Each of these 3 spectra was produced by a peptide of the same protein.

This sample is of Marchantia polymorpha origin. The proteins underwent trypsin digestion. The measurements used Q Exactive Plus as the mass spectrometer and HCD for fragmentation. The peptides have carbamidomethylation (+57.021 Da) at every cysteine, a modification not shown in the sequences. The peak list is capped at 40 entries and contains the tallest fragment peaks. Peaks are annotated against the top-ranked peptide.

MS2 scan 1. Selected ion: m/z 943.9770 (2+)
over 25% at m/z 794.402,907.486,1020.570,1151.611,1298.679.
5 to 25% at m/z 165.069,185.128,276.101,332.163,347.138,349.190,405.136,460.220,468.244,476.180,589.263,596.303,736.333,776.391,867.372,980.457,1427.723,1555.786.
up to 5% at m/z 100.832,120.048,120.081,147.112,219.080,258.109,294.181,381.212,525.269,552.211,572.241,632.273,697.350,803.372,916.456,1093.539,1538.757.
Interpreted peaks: 147.112 -> y1, 294.181 -> y2, 381.212 -> y3, 468.244 -> y4, 596.303 -> y6, 697.350 -> y7, 794.402 -> y8, 907.486 -> y9, 1020.570 -> y10, 1151.611 -> y11, 1298.679 -> y12, 1427.723 -> y13, 1555.786 -> y14, 185.128 -> b2, 332.163 -> b3, 460.220 -> b4, 589.263 -> b5, 736.333 -> b6, 867.372 -> b7, 980.457 -> b8, 1093.539 -> b9, 776.391 -> y8-H2O, 1538.757 -> y14-NH3, 525.269 -> b5-CH4SO, 572.241 -> b5-NH3, 803.372 -> b7-CH4SO, 916.456 -> b8-CH4SO, 219.080 -> internal-AM(+15.99), 258.109 -> internal-QE, 276.101 -> internal-M(+15.99)Q, 347.138 -> internal-AM(+15.99)Q, 476.180 -> internal-AM(+15.99)QE, 552.211 -> internal-M(+15.99)QEF, 120.081 -> immonium F
Peptide: LAM(+15.99)QEFMILPTGASSFK
Reliability: 99%

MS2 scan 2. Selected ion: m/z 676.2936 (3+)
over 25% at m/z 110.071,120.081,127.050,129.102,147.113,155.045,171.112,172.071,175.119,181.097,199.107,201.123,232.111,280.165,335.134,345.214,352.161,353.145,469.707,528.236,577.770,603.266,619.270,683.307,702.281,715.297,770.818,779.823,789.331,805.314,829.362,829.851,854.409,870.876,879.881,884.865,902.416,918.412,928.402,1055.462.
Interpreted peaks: 175.119 -> y1, 603.266 -> y5, 805.314 -> y7, 918.412 -> y8, 1055.462 -> y9, 528.236 -> y9²⁺, 577.770 -> y10²⁺, 715.297 -> y12²⁺, 779.823 -> y13²⁺, 829.362 -> y14²⁺, 879.881 -> y15²⁺, 928.402 -> y16²⁺, 619.270 -> y16³⁺, 172.071 -> b2, 854.409 -> y8-CH4SO, 770.818 -> y13-H2O²⁺, 870.876 -> y15-H2O²⁺, 155.045 -> b2-NH3, 352.161 -> b4-H2O, 353.145 -> b4-NH3, 171.112 -> internal-PT-CO, 181.097 -> internal-PT-H2O, 199.107 -> internal-PT, 201.123 -> internal-TV, 110.071 -> immonium H
Peptide: GNPTVECDVHLSDGSM(+15.99)HR
Reliability: 99%

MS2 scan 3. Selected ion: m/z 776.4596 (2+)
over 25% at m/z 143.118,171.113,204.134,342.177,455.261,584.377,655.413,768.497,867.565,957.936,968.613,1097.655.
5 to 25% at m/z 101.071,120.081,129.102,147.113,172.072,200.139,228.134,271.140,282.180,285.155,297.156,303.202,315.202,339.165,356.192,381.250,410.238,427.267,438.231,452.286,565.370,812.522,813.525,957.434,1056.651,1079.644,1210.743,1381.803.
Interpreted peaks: 147.113 -> y1, 204.134 -> y2, 303.202 -> y3, 584.377 -> y6, 655.413 -> y7, 768.497 -> y8, 867.565 -> y9, 968.613 -> y10, 1097.655 -> y11, 1210.743 -> y12, 1381.803 -> y14, 171.113 -> b2, 228.134 -> b3, 342.177 -> b4, 455.261 -> b5, 129.102 -> y1-H2O, 1079.644 -> y11-H2O, 438.231 -> b5-NH3, 143.118 -> a2, 200.139 -> a3, 427.267 -> a5, 172.072 -> internal-GN, 271.140 -> internal-VGN, 282.180 -> internal-IAP, 285.155 -> internal-GNI, 381.250 -> internal-VIAP
Peptide: AVGNIETVIAPALVGK
Reliability: 99%

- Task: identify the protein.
  phosphopyruvate hydratase (AXG93_1783s1050, A0A176VF03).

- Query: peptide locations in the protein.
  GNPTVECDVHLSDGSMHR (196-213), AVGNIETVIAPALVGK (245-260), LAMQEFMILPTGASSFK (347-363).

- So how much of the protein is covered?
  The peptides include 51 of the 624 residues of the protein (8%).